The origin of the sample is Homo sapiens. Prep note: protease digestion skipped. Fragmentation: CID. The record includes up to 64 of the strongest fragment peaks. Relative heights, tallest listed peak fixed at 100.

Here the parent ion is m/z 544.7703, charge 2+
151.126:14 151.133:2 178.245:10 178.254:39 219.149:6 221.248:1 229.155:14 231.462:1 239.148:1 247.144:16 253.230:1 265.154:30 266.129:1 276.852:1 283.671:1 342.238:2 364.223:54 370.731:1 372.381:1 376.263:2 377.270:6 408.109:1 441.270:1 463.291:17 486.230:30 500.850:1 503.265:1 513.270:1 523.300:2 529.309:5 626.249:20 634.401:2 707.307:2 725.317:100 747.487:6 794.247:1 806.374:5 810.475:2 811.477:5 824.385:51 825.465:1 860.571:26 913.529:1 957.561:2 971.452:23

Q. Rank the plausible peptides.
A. {"SIM[+15.9949]DYVVFV": "99%"}

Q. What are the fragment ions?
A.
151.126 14 none
151.133 2 none
178.245 10 none
178.254 39 none
219.149 6 none
221.248 1 none
229.155 14 none
231.462 1 none
239.148 1 none
247.144 16 y2-H2O
253.230 1 none
265.154 30 y2
266.129 1 none
276.852 1 none
283.671 1 none
342.238 2 none
364.223 54 y3
370.731 1 none
372.381 1 none
376.263 2 none
377.270 6 none
408.109 1 none
441.270 1 none
463.291 17 y4
486.230 30 none
500.850 1 none
503.265 1 none
513.270 1 none
523.300 2 none
529.309 5 none
626.249 20 b5
634.401 2 none
707.307 2 b6-H2O
725.317 100 b6
747.487 6 none
794.247 1 none
806.374 5 b7-H2O
810.475 2 none
811.477 5 none
824.385 51 b7
825.465 1 none
860.571 26 none
913.529 1 none
957.561 2 none
971.452 23 b8

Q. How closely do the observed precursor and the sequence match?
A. The mass error is +0.1 ppm, as the calculated m/z is 544.7703.

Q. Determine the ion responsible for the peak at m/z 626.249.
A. m/z 626.249 corresponds to b5, i.e. the first 5 residues (SIMDY), charge 1+.